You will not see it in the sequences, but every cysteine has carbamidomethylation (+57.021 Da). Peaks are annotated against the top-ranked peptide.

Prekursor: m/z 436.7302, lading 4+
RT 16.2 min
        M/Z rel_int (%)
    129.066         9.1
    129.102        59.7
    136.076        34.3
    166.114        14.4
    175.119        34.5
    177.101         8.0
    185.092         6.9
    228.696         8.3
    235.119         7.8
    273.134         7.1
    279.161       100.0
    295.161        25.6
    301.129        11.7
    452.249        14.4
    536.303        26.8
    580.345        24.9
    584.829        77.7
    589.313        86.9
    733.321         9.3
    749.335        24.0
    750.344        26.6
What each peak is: y(1) +R 175.119; y(5) 589.313; y(5)^2+ 295.161; y(9)^2+ 536.303; y(10)^2+ +P 584.829; b(2) +AG 129.066; internal PS 185.092; internal HP 235.119; internal YH-CO 273.134; internal YH 301.129; internal PPEK 452.249; internal PPEKK 580.345; immonium Y 136.076
Interpretation: AGFYHPPEKKPSMVR - 0.90
Precursor error: -0.5 ppm; Backbone bonds with an ion: 5 of 14; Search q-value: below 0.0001; Source protein: LasT-family rRNA methylase (CCNA_02605, A0A0H3CB27); Location: 203-217

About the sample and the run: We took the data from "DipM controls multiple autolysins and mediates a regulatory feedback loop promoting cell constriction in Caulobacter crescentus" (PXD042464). The sample under study is from Caulobacter vibrioides. The sample: strain: NA1000 derivative; material: cells; extract: anti-FLAG co-immunoprecipitation after formaldehyde crosslinking. Digestion: trypsin. The peptide ions were fragmented by HCD; the mass spectrometer was Q Exactive Plus.